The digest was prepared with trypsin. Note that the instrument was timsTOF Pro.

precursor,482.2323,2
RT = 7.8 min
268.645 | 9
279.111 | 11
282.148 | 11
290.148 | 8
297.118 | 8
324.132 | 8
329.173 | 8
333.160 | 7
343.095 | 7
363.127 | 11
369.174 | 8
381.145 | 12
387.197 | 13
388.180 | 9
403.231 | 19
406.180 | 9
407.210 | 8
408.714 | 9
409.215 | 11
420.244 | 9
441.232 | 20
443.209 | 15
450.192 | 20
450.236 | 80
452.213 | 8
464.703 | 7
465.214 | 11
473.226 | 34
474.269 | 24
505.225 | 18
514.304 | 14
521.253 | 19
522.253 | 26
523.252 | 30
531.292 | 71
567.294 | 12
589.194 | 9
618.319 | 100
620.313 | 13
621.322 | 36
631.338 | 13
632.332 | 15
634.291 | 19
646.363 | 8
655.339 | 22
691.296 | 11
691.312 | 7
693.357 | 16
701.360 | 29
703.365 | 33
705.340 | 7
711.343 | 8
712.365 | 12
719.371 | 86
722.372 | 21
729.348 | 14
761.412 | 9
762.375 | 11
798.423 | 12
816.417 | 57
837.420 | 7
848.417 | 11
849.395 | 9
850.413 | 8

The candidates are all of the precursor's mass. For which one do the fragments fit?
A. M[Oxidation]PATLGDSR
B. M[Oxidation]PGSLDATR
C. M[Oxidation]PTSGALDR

The answer is M[Oxidation]PTSGALDR, option C. The matched b and y ions number 3 for A, 3 for B and 8 for C.

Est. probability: 99%
Fragment annotation: 282.148 (b3-CH4SO), 290.148 (y2), 403.231 (y3), 408.714 (y8(2+)), 450.236 (precursor-CH4SO(2+)), 473.226 (precursor-H2O(2+)), 474.269 (y4), 531.292 (y5), 618.319 (y6), 701.360 (y7-H2O), 719.371 (y7), 798.423 (y8-H2O), 816.417 (y8)